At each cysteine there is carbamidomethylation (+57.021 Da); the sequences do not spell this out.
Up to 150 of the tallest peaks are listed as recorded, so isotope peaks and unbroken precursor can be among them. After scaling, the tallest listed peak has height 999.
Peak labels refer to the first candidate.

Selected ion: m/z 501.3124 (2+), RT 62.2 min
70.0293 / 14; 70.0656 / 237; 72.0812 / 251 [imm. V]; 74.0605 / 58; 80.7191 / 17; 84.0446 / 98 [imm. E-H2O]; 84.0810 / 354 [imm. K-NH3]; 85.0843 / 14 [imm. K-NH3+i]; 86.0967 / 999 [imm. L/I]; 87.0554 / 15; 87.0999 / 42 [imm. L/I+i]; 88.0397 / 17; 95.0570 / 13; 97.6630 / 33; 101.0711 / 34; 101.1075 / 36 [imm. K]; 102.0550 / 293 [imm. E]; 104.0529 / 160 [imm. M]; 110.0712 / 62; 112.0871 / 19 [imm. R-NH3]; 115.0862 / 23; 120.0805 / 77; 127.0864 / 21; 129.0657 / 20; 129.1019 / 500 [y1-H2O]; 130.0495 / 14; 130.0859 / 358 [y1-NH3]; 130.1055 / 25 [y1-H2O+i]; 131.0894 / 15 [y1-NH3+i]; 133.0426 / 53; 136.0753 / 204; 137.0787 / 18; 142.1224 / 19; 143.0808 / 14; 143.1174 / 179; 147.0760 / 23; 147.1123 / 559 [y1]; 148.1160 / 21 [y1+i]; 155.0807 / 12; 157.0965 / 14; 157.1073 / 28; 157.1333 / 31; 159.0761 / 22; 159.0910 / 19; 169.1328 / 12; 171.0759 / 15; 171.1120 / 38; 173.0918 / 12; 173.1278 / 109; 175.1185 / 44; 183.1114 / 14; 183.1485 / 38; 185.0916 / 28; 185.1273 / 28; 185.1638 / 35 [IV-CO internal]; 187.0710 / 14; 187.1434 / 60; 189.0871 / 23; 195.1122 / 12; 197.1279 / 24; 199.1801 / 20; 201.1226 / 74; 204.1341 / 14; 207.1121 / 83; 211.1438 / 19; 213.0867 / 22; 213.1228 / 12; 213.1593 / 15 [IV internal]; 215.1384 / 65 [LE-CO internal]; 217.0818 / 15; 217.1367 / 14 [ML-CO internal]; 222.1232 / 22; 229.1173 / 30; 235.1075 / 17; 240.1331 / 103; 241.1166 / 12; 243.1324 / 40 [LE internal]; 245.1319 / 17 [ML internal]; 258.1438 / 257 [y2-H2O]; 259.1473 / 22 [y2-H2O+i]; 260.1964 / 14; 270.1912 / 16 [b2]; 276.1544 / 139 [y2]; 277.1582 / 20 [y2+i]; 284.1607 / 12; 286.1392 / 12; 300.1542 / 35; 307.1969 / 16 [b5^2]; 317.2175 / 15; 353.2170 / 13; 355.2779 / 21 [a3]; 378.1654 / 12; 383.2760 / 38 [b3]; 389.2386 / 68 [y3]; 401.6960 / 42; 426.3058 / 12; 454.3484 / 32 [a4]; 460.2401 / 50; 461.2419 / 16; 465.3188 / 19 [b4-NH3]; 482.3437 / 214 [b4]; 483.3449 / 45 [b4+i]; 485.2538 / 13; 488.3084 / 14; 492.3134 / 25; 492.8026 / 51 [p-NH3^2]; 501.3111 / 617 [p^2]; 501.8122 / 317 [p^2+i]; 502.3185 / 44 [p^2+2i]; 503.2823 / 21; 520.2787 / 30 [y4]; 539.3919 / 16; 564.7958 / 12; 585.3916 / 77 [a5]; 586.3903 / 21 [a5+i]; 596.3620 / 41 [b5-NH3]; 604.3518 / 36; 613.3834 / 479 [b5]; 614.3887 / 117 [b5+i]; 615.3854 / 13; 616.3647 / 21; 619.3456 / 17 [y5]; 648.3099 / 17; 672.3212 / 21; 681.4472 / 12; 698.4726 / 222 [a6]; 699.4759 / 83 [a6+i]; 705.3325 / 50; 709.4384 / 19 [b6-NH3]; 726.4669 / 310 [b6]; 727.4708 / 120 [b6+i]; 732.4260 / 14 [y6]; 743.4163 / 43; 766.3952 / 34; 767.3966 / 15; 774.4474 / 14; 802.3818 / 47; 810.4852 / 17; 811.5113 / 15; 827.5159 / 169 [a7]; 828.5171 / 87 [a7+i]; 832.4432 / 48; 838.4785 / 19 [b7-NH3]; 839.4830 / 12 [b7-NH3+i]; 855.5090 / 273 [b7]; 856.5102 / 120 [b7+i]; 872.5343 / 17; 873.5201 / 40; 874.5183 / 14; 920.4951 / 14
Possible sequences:
1. RLIVMLEK, 99%
Elemental formula: C45H84N12O11S
Explained intensity: 73%
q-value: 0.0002
Order not fixed by the main ion series: R1-L2

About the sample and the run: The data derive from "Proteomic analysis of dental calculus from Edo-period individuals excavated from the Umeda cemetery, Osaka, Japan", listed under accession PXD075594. Calculus (<10 mg) decalcified with EDTA (Tryps-IN protocol); EDTA supernatant and washed pellet fractions digested with trypsin and Lys-C, C18 StageTip cleanup; LC-MS/MS on Orbitrap Q Exactive Plus. Experimental condition: organism: Homo sapiens; material: dental calculus (archaeological). The protease here was trypsin. Spectra were acquired by HCD fragmentation; the instrument was Q Exactive Plus.